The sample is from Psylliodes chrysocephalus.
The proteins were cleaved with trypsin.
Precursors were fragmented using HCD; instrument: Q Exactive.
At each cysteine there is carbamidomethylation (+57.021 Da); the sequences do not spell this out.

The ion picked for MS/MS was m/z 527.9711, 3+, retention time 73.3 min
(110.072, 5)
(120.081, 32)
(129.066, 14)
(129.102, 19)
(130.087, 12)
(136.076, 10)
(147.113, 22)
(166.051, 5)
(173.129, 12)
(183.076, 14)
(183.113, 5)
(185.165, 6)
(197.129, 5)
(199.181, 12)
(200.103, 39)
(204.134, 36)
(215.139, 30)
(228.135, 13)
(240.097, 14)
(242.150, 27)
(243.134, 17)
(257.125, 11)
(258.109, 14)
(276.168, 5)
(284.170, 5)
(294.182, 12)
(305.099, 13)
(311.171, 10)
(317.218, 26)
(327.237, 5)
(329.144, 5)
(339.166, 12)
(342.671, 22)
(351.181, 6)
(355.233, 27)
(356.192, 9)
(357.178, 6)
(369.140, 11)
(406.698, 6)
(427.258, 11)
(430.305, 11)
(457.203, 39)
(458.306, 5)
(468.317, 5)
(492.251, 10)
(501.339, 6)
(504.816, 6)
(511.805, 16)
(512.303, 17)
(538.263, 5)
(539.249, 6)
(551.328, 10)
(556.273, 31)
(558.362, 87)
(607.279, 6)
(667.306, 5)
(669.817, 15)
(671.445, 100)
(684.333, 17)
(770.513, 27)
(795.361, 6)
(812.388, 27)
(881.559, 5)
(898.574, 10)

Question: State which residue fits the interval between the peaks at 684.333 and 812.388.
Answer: The match is glutamine (Q): gap 128.055, residue mass 128.059.

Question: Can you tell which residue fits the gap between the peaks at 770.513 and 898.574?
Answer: The separation is 128.061, consistent with glutamine (Q) at residue mass 128.059.

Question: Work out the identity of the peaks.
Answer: 129.07: GA internal, 129.10: y_1-H2O, 130.09: y_1-NH3, 147.11: y_1, 183.08: b_2-NH3, 200.10: b_2, 204.13: y_2, 228.14: VQ internal, 240.10: QE-H2O internal, 242.15: IGA internal, 257.13: QQ internal, 258.11: QE internal, 317.22: y_3, 329.14: b_3, 355.23: IGAL internal, 356.19: VQQ internal, 357.18: EGAV internal, 369.14: b_4-NH3, 430.31: y_4, 457.20: b_5, 501.34: y_5, 538.26: b_6-H2O, 539.25: b_6-NH3, 556.27: b_6, 558.36: y_6, 667.31: b_7-NH3, 671.45: y_7, 684.33: b_7, 770.51: y_8, 795.36: b_8-NH3, 812.39: b_8, 898.57: y_9

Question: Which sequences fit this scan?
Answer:
1) AQEGAVQQVIGALIGK - 99%

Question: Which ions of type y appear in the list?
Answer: y1, y2, y3, y4, y5, y6, y7, y8 and y9.

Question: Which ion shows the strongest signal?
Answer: You are looking at y_7 at m/z 671.445, which corresponds to the last 7 residues (IGALIGK), charge 1+.

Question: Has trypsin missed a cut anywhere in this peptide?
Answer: It has none.